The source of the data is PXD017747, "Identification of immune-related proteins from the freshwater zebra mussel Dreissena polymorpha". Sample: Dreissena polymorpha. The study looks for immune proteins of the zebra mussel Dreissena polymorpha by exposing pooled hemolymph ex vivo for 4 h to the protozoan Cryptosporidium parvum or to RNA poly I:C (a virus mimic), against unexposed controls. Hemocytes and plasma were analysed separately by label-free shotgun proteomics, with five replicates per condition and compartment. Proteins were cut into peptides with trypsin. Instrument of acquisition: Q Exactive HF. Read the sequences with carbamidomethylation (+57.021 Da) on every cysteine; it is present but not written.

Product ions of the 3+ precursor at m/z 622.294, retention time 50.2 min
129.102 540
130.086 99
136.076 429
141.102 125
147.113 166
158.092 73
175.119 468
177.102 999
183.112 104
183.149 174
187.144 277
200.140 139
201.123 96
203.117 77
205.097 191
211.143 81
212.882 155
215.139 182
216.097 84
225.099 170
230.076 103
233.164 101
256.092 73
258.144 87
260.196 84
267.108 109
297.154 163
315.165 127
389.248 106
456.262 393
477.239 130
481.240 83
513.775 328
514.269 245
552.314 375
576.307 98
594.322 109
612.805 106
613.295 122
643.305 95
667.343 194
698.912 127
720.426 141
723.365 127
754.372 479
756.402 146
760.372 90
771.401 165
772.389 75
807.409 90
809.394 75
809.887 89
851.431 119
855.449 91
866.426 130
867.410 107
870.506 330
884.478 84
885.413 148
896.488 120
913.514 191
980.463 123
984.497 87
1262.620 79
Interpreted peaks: 136.076: Imm-Y, 158.092: y1-17, 175.119: y1, 187.144: a2, 215.139: b2, 389.248: y3, 481.240: int. TLHE, 552.314: y4, 576.307: b5-18, 594.322: b5, 667.343: y5, 723.365: b6, 754.372: y6, 851.431: b7, 867.410: y7-18, 885.413: y7, 980.463: b8
Candidate: ITLHEEQEMSDYTIR, probability 99%
Modifications: none
Formula: C79H125N21O29S
Calculated monoisotopic mass: 1863.8673 Da
Explained intensity: 32%
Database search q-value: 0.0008
Protein: protein-tyrosine-phosphatase (DPMN_179761, A0A9D4EEL6)
Position in protein: 153-167